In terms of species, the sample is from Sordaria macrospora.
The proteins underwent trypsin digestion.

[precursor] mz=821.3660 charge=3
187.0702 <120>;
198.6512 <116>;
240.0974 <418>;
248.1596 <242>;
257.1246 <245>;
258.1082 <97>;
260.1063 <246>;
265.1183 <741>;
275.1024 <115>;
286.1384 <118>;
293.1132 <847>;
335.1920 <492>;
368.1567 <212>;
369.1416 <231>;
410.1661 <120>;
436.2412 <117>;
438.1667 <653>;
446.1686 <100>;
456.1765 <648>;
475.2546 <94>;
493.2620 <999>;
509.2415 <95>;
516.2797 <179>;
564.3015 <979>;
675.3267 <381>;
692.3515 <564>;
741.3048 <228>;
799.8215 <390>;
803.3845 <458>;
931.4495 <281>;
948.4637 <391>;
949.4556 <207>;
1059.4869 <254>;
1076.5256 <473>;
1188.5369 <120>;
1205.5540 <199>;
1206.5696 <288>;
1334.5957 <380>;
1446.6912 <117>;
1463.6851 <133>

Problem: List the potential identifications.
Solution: EYYVGEMQQEEQQQQAGTSTK (confidence 0.99)

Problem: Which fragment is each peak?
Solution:
* 248.16 = y2
* 335.19 = y3
* 436.24 = y4
* 493.26 = y5
* 564.30 = y6
* 692.35 = y7
* 948.46 = y9
* 1076.53 = y10
* 1205.55 = y11
* 1334.60 = y12
* 293.11 = b2
* 456.18 = b3
* 741.30 = b6
* 475.25 = y5-18
* 675.33 = y7-17
* 803.38 = y8-17
* 931.45 = y9-17
* 1059.49 = y10-17
* 1188.54 = y11-17
* 275.10 = b2-18
* 438.17 = b3-18
* 265.12 = a2
* 187.07 = int GE
* 240.10 = int QE-18
* 257.12 = int QQ
* 258.11 = int QE
* 260.11 = int MQ
* 286.14 = int VGE
* 446.17 = int GEMQ